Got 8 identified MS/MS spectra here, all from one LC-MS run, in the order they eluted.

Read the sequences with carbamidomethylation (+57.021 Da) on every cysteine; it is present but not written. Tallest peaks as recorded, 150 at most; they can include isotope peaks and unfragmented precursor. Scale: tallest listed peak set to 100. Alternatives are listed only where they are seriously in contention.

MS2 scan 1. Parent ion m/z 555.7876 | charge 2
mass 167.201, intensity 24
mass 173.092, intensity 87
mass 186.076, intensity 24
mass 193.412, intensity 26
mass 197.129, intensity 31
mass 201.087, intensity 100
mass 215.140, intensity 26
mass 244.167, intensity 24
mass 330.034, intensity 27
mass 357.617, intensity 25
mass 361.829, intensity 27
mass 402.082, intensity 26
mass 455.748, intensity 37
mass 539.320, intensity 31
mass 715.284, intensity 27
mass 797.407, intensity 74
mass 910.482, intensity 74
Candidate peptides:
* AEIEEYTKK | 90%
Mods: none | Molecular formula: C49H79N11O18 | Share of listed intensity explained: 58% | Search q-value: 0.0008 | Residues whose order the peaks leave open: A1-E2, Y6-K9
Explained peaks:
* 173.092 = a2
* 201.087 = b2
* 455.748 = y7^2
* 539.320 = y4
* 797.407 = y6
* 910.482 = y7

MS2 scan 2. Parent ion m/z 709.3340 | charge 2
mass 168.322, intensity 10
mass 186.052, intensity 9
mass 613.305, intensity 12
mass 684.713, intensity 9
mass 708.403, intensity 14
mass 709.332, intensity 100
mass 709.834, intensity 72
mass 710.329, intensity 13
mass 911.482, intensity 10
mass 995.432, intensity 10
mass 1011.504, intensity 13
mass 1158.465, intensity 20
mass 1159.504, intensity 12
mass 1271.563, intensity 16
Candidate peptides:
* AGYDTSDREYIK | 90%
Mods: none | Molecular formula: C61H92N16O23 | Share of listed intensity explained: 73% | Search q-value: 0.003 | Residues whose order the peaks leave open: A1-D4, T5-Y10
Explained peaks:
* 709.332 = p^2
* 709.834 = p^2 isotope
* 710.329 = p^2 2nd isotope
* 1011.504 = y8
* 1158.465 = b10
* 1271.563 = b11

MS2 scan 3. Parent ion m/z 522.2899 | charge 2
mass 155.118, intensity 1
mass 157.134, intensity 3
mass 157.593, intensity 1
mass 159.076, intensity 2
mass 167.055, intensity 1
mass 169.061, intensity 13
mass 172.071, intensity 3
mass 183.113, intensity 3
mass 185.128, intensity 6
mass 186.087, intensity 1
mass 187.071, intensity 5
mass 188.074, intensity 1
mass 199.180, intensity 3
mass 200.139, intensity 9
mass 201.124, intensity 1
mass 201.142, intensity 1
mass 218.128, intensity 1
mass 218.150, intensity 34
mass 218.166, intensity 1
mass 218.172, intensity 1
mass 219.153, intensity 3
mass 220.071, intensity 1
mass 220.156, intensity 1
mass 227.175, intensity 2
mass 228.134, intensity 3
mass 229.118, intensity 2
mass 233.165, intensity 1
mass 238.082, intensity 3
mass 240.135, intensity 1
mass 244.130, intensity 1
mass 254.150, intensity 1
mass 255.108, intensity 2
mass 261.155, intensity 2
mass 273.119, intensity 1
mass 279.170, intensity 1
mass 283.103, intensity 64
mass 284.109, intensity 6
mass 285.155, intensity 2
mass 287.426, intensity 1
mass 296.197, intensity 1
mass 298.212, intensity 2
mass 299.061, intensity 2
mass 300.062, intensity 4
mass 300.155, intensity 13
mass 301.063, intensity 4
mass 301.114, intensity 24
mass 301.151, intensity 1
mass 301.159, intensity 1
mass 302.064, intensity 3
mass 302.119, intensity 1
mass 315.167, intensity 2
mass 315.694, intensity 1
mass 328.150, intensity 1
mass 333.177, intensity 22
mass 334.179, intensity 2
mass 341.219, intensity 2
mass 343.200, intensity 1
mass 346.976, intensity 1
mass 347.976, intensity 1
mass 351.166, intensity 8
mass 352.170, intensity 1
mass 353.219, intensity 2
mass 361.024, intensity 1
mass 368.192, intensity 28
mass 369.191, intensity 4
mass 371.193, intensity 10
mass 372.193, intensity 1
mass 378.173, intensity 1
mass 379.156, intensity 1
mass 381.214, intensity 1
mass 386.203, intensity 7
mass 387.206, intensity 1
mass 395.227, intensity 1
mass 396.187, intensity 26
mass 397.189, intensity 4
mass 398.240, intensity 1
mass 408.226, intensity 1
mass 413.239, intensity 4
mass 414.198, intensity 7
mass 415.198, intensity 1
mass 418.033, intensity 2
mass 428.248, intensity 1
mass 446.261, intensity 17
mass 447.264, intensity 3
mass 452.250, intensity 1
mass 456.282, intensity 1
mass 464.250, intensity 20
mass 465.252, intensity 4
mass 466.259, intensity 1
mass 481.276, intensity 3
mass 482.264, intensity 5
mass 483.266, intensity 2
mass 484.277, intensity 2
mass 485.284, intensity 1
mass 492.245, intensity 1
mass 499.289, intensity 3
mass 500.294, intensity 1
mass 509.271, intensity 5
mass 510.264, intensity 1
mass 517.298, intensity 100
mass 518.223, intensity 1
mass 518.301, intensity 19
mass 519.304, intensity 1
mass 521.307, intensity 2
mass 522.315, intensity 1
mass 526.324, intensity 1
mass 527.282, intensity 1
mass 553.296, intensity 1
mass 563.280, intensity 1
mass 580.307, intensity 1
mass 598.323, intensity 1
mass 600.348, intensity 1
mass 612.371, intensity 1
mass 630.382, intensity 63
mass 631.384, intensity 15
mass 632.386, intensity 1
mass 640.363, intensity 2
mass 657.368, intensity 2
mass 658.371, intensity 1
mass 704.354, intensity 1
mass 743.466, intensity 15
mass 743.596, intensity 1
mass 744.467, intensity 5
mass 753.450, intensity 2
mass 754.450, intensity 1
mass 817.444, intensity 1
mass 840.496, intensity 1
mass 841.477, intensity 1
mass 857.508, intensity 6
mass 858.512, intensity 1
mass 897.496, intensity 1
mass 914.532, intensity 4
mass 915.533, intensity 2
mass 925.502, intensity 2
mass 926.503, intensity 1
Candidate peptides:
* EGNLIALDAK | 99%
Mods: none | Molecular formula: C45H78N12O16 | Share of listed intensity explained: 79% | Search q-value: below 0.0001 | Residues whose order the peaks leave open: A9-K10
Explained peaks:
* 157.134 = int. IA-28
* 159.076 = a2
* 169.061 = b2-18
* 172.071 = int. GN
* 185.128 = int. IA
* 187.071 = b2
* 188.074 = b2 isotope
* 199.180 = int. LI-28
* 200.139 = y2-18
* 201.124 = y2-17
* 201.142 = y2-18 isotope
* 218.150 = y2
* 219.153 = y2 isotope
* 220.156 = y2 2nd isotope
* 227.175 = int. LI
* 228.134 = int. NL
* 229.118 = int. LD
* 273.119 = a3
* 283.103 = b3-18
* 284.109 = b3-18 isotope
* 285.155 = int. GNL
* 298.212 = int. LIA
* 300.155 = int. ALD
* 301.114 = b3
* 315.167 = y3-18
* 315.694 = y6^2
* 333.177 = y3
* 334.179 = y3 isotope
* 341.219 = int. NLI
* 371.193 = int. ALDA
* 372.193 = int. ALDA isotope
* 386.203 = a4
* 387.206 = a4 isotope
* 396.187 = b4-18
* 397.189 = b4-18 isotope
* 398.240 = int. GNLI
* 413.239 = int. IALD
* 414.198 = b4
* 415.198 = b4 isotope
* 428.248 = y4-18
* 446.261 = y4
* 447.264 = y4 isotope
* 499.289 = y5-18
* 500.294 = y5-18 isotope
* 509.271 = b5-18
* 517.298 = y5
* 518.301 = y5 isotope
* 519.304 = y5 2nd isotope
* 527.282 = b5
* 580.307 = b6-18
* 598.323 = b6
* 612.371 = y6-18
* 630.382 = y6
* 631.384 = y6 isotope
* 632.386 = y6 2nd isotope
* 743.466 = y7
* 744.467 = y7 isotope
* 857.508 = y8
* 858.512 = y8 isotope
* 897.496 = y9-17
* 914.532 = y9
* 915.533 = y9 isotope

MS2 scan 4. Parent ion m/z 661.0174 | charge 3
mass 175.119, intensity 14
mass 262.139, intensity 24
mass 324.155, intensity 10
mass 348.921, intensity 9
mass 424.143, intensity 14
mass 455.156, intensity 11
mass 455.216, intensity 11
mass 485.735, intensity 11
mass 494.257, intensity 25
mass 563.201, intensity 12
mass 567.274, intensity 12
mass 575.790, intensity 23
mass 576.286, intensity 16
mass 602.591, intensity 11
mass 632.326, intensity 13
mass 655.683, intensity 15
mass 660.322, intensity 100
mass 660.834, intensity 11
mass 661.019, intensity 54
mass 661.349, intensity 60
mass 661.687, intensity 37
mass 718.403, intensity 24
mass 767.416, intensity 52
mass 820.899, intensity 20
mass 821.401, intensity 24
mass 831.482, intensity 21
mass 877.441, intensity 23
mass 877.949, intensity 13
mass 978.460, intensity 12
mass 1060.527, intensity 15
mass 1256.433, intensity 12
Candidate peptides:
* KVIHENEHYIIETLDK | 90%
Mods: none | Molecular formula: C89H141N23O28 | Share of listed intensity explained: 54% | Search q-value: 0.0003 | Residues whose order the peaks leave open: K1-V2, H4-H8, I11-L14, D15-K16
Explained peaks:
* 262.139 = y2
* 485.735 = b8-17^2
* 494.257 = b8^2
* 567.274 = b9-17^2
* 575.790 = b9^2
* 632.326 = b10^2
* 661.019 = p^3
* 661.349 = p^3 isotope
* 661.687 = p^3 2nd isotope
* 718.403 = y6
* 820.899 = y13^2
* 821.401 = y13^2 isotope
* 831.482 = y7
* 877.441 = y14^2
* 877.949 = y14^2 isotope

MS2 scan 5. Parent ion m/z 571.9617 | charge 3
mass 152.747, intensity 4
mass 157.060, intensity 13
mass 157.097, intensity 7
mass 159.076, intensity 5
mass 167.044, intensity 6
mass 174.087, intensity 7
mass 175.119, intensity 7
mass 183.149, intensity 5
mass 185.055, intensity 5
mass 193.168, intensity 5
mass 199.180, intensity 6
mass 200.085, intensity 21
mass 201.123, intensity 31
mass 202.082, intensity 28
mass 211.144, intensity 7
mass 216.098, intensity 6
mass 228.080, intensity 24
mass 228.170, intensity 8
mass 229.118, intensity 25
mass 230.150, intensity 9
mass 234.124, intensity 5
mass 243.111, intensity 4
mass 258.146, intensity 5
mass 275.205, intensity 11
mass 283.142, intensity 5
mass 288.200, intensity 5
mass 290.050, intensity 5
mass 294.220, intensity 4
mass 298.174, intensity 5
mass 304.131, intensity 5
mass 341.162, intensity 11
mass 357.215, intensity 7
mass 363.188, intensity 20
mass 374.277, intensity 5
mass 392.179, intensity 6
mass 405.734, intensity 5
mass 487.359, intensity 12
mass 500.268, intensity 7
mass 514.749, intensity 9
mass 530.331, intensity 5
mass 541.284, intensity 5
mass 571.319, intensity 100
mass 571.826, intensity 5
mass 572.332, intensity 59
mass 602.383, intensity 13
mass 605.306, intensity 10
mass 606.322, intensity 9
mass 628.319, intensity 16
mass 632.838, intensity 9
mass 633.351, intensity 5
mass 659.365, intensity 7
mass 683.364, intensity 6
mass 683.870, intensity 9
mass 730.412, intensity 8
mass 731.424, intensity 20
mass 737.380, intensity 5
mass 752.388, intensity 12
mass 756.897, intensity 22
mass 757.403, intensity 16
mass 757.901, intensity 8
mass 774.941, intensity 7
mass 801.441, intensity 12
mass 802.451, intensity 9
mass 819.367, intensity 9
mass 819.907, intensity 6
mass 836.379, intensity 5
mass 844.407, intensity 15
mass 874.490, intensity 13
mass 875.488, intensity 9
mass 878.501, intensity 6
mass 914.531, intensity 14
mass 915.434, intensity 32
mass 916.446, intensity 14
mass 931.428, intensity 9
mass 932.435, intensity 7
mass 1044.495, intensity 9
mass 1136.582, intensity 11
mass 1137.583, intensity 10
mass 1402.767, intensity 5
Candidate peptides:
* SNFTKEEFEDIVKK | 99%
Mods: none | Molecular formula: C77H120N18O26 | Share of listed intensity explained: 23% | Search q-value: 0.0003 | Residues whose order the peaks leave open: S1-N2
Explained peaks:
* 174.087 = a2
* 185.055 = b2-17
* 202.082 = b2
* 275.205 = y2
* 357.215 = y6-18^2
* 374.277 = y3
* 487.359 = y4
* 602.383 = y5
* 632.838 = y10^2
* 683.364 = y11^2
* 683.870 = y11^2 isotope
* 731.424 = y6
* 756.897 = y12^2
* 757.403 = y12^2 isotope
* 757.901 = y12^2 2nd isotope
* 836.379 = b7
* 878.501 = y7
* 1136.582 = y9
* 1137.583 = y9 isotope

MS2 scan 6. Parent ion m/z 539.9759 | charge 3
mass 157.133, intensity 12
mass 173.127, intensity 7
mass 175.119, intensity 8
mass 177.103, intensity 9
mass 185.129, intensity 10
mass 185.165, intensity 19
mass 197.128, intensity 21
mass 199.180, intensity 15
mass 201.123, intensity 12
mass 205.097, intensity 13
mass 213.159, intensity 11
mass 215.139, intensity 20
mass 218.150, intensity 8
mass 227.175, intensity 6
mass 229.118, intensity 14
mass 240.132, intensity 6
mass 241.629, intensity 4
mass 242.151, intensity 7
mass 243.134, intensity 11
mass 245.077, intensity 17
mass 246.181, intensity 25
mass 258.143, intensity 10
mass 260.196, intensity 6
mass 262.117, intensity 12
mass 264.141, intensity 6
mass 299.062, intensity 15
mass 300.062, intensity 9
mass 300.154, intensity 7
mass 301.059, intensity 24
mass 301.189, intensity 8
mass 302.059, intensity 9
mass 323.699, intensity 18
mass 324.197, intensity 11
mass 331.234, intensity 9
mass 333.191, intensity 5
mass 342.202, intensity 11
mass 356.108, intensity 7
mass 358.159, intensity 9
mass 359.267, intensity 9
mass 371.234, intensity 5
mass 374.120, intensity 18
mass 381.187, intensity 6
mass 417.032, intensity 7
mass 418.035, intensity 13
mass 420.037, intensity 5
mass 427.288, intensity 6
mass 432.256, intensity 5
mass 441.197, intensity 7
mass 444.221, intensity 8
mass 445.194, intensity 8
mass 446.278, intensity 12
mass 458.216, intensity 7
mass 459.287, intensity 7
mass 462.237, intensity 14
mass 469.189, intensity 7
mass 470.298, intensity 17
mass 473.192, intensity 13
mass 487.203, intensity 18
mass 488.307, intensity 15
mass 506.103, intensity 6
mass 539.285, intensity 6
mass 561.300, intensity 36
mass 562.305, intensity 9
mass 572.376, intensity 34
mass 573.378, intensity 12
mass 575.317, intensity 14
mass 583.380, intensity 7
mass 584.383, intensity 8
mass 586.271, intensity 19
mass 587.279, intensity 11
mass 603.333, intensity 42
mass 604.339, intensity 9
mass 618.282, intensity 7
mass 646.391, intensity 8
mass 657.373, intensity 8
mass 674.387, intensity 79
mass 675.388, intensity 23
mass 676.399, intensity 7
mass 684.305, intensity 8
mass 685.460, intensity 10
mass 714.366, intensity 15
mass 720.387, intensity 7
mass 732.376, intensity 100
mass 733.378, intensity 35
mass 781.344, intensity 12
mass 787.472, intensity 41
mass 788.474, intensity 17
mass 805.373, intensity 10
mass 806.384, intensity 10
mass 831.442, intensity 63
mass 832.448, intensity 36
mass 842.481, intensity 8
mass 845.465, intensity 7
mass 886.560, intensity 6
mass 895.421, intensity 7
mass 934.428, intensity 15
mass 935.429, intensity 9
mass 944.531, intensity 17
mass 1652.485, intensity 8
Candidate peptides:
* GFKEVLLVEDEIVK | 99%
Mods: none | Molecular formula: C75H124N16O23 | Share of listed intensity explained: 60% | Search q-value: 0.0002 | Residues whose order the peaks leave open: G1-F2, V13-K14
Explained peaks:
* 177.103 = a2
* 185.165 = int. VL-28
* 199.180 = int. LL-28
* 201.123 = int. EV-28
* 205.097 = b2
* 213.159 = int. VL
* 215.139 = int. EI-28
* 227.175 = int. LL
* 229.118 = int. EV
* 240.132 = int. KE-18
* 243.134 = int. EI
* 245.077 = int. ED
* 246.181 = y2
* 258.143 = int. KE
* 333.191 = b3
* 342.202 = int. EVL
* 356.108 = int. EDE-18
* 358.159 = int. DEI
* 359.267 = y3
* 374.120 = int. EDE
* 444.221 = b4-18
* 462.237 = b4
* 470.298 = y4-18
* 487.203 = int. EDEI
* 488.307 = y4
* 561.300 = b5
* 562.305 = b5 isotope
* 603.333 = y5
* 604.339 = y5 isotope
* 646.391 = a6
* 674.387 = b6
* 675.388 = b6 isotope
* 714.366 = y6-18
* 732.376 = y6
* 733.378 = y6 isotope
* 787.472 = b7
* 788.474 = b7 isotope
* 831.442 = y7
* 832.448 = y7 isotope
* 944.531 = y8

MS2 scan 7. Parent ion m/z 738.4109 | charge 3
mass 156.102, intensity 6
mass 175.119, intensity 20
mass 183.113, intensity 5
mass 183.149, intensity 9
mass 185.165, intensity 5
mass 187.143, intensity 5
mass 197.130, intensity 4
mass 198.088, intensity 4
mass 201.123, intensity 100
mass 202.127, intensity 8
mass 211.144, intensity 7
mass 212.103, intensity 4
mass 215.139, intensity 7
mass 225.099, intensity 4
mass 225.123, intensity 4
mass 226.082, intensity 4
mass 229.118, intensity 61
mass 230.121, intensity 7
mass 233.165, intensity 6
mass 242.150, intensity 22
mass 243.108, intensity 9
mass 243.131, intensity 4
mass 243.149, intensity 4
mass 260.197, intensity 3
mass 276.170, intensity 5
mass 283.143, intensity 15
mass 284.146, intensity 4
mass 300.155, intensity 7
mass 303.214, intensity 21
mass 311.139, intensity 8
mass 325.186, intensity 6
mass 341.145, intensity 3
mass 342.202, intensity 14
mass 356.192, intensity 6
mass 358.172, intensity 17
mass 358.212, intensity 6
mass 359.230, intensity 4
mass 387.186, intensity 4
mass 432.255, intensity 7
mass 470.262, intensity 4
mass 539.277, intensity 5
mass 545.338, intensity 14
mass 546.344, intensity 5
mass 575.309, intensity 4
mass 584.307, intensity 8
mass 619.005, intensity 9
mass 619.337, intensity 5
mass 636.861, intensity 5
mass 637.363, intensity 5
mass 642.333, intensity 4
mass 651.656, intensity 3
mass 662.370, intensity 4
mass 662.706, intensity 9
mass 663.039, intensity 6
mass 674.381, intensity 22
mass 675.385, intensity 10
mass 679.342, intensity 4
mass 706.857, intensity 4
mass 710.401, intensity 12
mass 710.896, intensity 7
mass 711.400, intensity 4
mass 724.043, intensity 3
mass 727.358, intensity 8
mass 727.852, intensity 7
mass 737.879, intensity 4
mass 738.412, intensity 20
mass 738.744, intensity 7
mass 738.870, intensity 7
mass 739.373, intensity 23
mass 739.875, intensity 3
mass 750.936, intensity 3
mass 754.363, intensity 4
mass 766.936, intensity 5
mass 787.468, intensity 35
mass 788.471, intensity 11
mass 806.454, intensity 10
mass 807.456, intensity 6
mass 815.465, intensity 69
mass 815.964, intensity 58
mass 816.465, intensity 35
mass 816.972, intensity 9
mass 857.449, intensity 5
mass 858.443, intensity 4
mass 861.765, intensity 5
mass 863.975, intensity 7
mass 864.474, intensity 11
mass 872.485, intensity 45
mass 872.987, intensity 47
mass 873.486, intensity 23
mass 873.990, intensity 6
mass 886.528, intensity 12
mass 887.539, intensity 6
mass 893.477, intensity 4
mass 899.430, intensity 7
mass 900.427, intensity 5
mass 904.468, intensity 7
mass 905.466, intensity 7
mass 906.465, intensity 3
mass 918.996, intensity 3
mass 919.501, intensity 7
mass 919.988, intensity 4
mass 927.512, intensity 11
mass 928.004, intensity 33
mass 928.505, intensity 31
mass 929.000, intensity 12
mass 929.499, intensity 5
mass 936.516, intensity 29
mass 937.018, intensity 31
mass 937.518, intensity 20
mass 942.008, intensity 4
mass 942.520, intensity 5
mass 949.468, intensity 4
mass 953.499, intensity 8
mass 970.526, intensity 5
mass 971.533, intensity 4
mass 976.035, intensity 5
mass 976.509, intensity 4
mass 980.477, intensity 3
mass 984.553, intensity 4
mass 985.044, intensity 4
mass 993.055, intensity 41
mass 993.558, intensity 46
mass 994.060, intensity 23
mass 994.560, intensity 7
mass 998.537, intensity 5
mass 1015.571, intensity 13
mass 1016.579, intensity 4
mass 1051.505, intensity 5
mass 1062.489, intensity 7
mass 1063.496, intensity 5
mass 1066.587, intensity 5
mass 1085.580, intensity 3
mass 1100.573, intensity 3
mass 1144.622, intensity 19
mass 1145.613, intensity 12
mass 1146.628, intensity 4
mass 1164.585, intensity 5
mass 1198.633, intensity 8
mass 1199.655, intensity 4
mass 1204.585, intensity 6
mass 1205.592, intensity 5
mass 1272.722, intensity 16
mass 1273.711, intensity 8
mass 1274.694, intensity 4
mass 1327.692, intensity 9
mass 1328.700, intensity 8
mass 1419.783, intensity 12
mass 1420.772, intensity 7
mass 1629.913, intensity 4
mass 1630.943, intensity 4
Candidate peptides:
* DIIQNPLFKEEVLELEKR | 99%
Mods: none | Molecular formula: C100H165N25O31 | Share of listed intensity explained: 74% | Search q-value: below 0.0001 | Residues whose order the peaks leave open: D1-I2
Explained peaks:
* 175.119 = y1
* 183.149 = int. PL-28
* 201.123 = a2
* 202.127 = a2 isotope
* 211.144 = int. PL
* 212.103 = int. NP
* 229.118 = b2
* 230.121 = b2 isotope
* 242.150 = int. IQ
* 243.108 = int. QN
* 276.170 = int. FK
* 303.214 = y2
* 325.186 = int. NPL
* 342.202 = b3
* 356.192 = int. IQN
* 358.212 = int. PLF
* 387.186 = int. KEE
* 432.255 = y3
* 470.262 = b4
* 545.338 = y4
* 546.344 = y4 isotope
* 584.307 = b5
* 636.861 = y10^2
* 637.363 = y10^2 isotope
* 662.370 = y16^3
* 662.706 = y16^3 isotope
* 663.039 = y16^3 2nd isotope
* 674.381 = y5
* 675.385 = y5 isotope
* 710.401 = y11^2
* 738.412 = p^3
* 738.744 = p^3 isotope
* 766.936 = y12^2
* 787.468 = y6
* 788.471 = y6 isotope
* 806.454 = y13-18^2
* 815.465 = y13^2
* 815.964 = y13^2 isotope
* 816.465 = y13^2 2nd isotope
* 816.972 = y13^2 3rd isotope
* 863.975 = y14-17^2
* 864.474 = y14-17^2 isotope
* 872.485 = y14^2
* 872.987 = y14^2 isotope
* 873.486 = y14^2 2nd isotope
* 873.990 = y14^2 3rd isotope
* 886.528 = y7
* 887.539 = y7 isotope
* 927.512 = y15-18^2
* 928.004 = y15-17^2
* 928.505 = y15-17^2 isotope
* 929.000 = y15-17^2 2nd isotope
* 929.499 = y15-17^2 3rd isotope
* 936.516 = y15^2
* 937.018 = y15^2 isotope
* 937.518 = y15^2 2nd isotope
* 984.553 = y16-17^2
* 993.055 = y16^2
* 993.558 = y16^2 isotope
* 994.060 = y16^2 2nd isotope
* 994.560 = y16^2 3rd isotope
* 998.537 = y8-17
* 1015.571 = y8
* 1016.579 = y8 isotope
* 1144.622 = y9
* 1198.633 = b10
* 1272.722 = y10
* 1327.692 = b11
* 1328.700 = b11 isotope
* 1419.783 = y11
* 1629.913 = y13

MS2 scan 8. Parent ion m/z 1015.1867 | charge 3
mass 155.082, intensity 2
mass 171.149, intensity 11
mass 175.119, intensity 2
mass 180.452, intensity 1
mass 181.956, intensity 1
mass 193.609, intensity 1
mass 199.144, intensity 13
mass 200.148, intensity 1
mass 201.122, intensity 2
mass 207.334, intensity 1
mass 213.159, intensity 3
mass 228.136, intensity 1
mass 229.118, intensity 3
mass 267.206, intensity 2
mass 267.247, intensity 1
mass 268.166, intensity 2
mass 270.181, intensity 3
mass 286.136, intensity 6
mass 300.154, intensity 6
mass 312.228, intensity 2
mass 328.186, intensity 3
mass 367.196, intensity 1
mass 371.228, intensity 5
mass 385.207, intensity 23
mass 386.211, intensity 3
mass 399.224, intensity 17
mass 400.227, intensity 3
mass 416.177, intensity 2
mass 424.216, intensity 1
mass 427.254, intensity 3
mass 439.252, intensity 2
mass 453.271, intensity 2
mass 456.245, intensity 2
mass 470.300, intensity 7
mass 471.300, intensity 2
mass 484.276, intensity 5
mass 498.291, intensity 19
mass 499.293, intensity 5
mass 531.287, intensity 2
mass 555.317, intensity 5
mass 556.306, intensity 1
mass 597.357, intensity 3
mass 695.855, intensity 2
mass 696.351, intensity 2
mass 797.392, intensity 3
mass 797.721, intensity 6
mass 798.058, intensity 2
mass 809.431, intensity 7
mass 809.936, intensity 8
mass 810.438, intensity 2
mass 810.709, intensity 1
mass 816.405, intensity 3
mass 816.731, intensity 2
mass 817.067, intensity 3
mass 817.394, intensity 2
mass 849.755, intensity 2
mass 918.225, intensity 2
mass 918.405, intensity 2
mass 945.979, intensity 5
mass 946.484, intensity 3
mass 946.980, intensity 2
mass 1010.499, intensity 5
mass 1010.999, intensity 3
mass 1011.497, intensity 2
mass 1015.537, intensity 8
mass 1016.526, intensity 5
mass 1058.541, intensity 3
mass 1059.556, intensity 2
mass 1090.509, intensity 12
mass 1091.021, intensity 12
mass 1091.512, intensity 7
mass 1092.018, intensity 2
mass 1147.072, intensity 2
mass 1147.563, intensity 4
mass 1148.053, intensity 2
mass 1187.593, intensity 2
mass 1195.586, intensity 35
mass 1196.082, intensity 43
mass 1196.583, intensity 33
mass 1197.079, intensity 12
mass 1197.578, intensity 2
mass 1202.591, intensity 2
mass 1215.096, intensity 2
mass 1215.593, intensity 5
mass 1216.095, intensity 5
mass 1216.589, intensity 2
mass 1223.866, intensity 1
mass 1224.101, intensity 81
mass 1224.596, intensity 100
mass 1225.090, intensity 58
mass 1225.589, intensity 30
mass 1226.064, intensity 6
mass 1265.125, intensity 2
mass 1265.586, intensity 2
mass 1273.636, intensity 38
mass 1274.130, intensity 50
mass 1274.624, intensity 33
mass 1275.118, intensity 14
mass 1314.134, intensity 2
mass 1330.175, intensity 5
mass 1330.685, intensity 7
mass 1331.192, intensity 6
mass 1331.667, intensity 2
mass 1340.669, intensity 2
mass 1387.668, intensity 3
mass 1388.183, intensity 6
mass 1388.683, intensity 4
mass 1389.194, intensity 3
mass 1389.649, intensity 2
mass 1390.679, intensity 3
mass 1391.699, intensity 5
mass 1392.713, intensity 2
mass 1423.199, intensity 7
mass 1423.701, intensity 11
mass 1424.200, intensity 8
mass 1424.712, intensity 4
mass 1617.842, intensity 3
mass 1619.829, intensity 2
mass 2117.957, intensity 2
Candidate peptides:
* VVADIVGPICETGDFLALDREIEEVQR | 99%
Mods: only the fixed ones | Molecular formula: C132H215N35O45S | Share of listed intensity explained: 83% | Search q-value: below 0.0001 | Residues whose order the peaks leave open: T12-D14, F15-E23, E24-Q26
Explained peaks:
* 155.082 = int. GP
* 171.149 = a2
* 175.119 = y1
* 199.144 = b2
* 200.148 = b2 isotope
* 201.122 = int. DI-28
* 213.159 = int. IV
* 229.118 = int. DI
* 268.166 = int. GPI
* 270.181 = b3
* 300.154 = int. ADI
* 328.186 = int. DIV
* 367.196 = b4-18
* 385.207 = b4
* 386.211 = b4 isotope
* 399.224 = int. VADI
* 400.227 = int. VADI isotope
* 470.300 = a5
* 471.300 = a5 isotope
* 498.291 = b5
* 499.293 = b5 isotope
* 531.287 = y4
* 597.357 = b6
* 809.431 = y13^2
* 809.936 = y13^2 isotope
* 810.438 = y13^2 2nd isotope
* 945.979 = y16^2
* 946.484 = y16^2 isotope
* 946.980 = y16^2 2nd isotope
* 1010.499 = y17^2
* 1010.999 = y17^2 isotope
* 1011.497 = y17^2 2nd isotope
* 1090.509 = y18^2
* 1147.072 = y19^2
* 1147.563 = y19^2 isotope
* 1195.586 = y20^2
* 1196.082 = y20^2 isotope
* 1196.583 = y20^2 2nd isotope
* 1197.079 = y20^2 3rd isotope
* 1215.096 = y21-18^2
* 1215.593 = y21-17^2
* 1216.095 = y21-17^2 isotope
* 1216.589 = y21-17^2 2nd isotope
* 1224.101 = y21^2
* 1224.596 = y21^2 isotope
* 1225.090 = y21^2 2nd isotope
* 1225.589 = y21^2 3rd isotope
* 1265.125 = y22-17^2
* 1273.636 = y22^2
* 1274.130 = y22^2 isotope
* 1274.624 = y22^2 2nd isotope
* 1275.118 = y22^2 3rd isotope
* 1330.175 = y23^2
* 1330.685 = y23^2 isotope
* 1331.192 = y23^2 2nd isotope
* 1340.669 = y11-17
* 1387.668 = y24^2
* 1423.199 = y25^2
* 1423.701 = y25^2 isotope
* 1424.200 = y25^2 2nd isotope
* 1424.712 = y25^2 3rd isotope
* 1617.842 = y13

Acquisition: Biological source: Aquifex aeolicus. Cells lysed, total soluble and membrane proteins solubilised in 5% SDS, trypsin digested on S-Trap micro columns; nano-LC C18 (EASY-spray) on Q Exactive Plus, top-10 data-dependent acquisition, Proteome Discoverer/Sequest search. Digested with trypsin. Fragmentation method: HCD.